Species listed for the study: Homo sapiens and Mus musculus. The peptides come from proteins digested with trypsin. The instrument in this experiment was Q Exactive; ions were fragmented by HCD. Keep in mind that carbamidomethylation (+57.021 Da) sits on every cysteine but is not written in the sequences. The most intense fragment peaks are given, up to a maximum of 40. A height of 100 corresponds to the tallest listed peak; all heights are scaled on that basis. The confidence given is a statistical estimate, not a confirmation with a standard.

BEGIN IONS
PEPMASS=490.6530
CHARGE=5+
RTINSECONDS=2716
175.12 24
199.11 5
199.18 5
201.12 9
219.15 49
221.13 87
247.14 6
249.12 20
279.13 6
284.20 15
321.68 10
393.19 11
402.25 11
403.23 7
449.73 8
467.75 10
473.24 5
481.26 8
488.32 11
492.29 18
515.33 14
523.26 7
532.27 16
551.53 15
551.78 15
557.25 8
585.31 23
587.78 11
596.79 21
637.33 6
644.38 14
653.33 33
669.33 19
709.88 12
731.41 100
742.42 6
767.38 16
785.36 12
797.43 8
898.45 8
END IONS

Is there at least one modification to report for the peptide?
Modifications to report: none.

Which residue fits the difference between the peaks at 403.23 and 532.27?
The gap is 129.04, which matches glutamate (E), residue mass 129.04.

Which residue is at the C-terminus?
Arginine, i.e. R.

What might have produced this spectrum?
FVPEKSDIDLLEEHKHELDR
Confidence in the match: secure

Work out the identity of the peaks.
175.12  y(1)
219.15  a(2)
247.14  b(2)
403.23  y(3)
467.75  y(7)++
473.24  b(4)
523.26  y(8)-H2O++
532.27  y(4)
557.25  PEKSD internal
587.78  y(9)-H2O++
596.79  y(9)++
653.33  y(10)++
669.33  y(5)
709.88  y(11)++
767.38  y(12)++
797.43  y(6)
Another precursor seems to contribute: TFSEILNR, 2+, precursor 490.27. Ions: b(2) 249.12, y(3) 402.25, y(4) 515.33, y(5) 644.38, y(6) 731.41